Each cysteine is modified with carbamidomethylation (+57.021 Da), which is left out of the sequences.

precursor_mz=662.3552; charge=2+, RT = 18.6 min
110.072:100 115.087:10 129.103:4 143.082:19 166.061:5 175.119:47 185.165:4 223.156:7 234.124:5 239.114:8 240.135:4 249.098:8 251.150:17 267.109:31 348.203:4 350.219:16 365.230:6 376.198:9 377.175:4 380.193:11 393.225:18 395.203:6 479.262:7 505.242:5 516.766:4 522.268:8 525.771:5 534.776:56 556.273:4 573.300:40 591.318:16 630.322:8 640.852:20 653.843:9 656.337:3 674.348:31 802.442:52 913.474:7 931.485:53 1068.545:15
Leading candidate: [Carbamyl]-VLHEKTPVSDR, probability 99%
Chemical formula: C56H94N18O19
Explained intensity: 86%
Species: Homo sapiens
Peak labels:
m/z 110.072: imm H
m/z 534.776: y9++
m/z 931.485: y8+
m/z 802.442: y7+
m/z 175.119: y1+
m/z 573.300: y5+
m/z 674.348: y6+
m/z 267.109: internal HE
m/z 143.082: b1+
m/z 393.225: b3+
m/z 251.150: internal LH
m/z 591.318: y10++
m/z 1068.545: y9+
m/z 380.193: internal LHE
m/z 115.087: a1+
m/z 653.843: prec-NH3++
m/z 522.268: b4+
m/z 239.114: internal HE-CO
m/z 249.098: internal HE-H2O
m/z 913.474: y8-H2O+
m/z 223.156: internal LH-CO
m/z 365.230: a3+
m/z 395.203: internal HEK
m/z 525.771: y9-H2O++
m/z 377.175: y3+
m/z 556.273: y5-NH3+
m/z 656.337: y6-H2O+

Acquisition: The sample derives from Homo sapiens. Experimental condition: material: lung tissue; clinical group: lung squamous cell carcinoma tumor; method: label-free LC-MS/MS, Q Exactive, basic reversed-phase fractionation; fraction: bRPLC fraction 04. Fragmentation was carried out by HCD.